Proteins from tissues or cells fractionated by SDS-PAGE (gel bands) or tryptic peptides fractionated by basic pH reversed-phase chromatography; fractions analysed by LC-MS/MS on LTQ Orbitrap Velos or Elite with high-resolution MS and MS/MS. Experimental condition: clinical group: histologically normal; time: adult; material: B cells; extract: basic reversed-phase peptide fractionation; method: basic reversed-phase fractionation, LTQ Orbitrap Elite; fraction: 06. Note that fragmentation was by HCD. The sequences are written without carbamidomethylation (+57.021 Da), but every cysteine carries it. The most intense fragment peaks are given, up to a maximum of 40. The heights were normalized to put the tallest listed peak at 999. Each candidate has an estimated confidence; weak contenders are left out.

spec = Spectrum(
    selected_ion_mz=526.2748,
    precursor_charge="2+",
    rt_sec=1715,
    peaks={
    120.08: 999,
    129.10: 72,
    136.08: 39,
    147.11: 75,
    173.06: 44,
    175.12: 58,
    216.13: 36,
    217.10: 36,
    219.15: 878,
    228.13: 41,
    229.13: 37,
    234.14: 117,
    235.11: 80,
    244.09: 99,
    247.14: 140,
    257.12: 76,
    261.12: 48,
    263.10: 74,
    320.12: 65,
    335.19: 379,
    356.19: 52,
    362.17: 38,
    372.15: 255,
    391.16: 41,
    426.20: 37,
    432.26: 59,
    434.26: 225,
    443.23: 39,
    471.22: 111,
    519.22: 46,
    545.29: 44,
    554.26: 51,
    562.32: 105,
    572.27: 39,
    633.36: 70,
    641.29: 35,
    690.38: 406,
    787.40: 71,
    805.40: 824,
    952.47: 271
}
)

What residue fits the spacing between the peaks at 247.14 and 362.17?
The residue matching the gap of 115.03 is aspartate (D), residue mass 115.03.

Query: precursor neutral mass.
That works out to 1050.535 Da: (m/z − 1.00728) × 2.

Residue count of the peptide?
It contains 10 residues.

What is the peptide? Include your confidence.
1. VFDGAQVTSK (high)

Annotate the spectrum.
Imm-F = 120.08, y1-H2O = 129.10, y1 = 147.11, int DG = 173.06, y2-H2O = 216.13, a2 = 219.15, int QV = 228.13, y2 = 234.14, int FD-CO = 235.11, int DGA = 244.09, b2 = 247.14, int GAQ = 257.12, int FD = 263.10, int FDG = 320.12, y3 = 335.19, int GAQV = 356.19, b3 = 362.17, int DGAQ = 372.15, int FDGA = 391.16, y4 = 434.26, y5-NH3 = 545.29, y5 = 562.32, y6 = 633.36, y7 = 690.38, y8-H2O = 787.40, y8 = 805.40, y9 = 952.47

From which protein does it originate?
Tumor protein p53-inducible protein 11 (TP53I11, O14683), residues 91 to 100.

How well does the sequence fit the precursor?
From the calculated m/z, 526.2746, an error of +0.4 ppm follows.

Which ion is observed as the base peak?
m/z 120.08 = Imm-F; the immonium ion of phenylalanine.

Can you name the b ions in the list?
b2 and b3.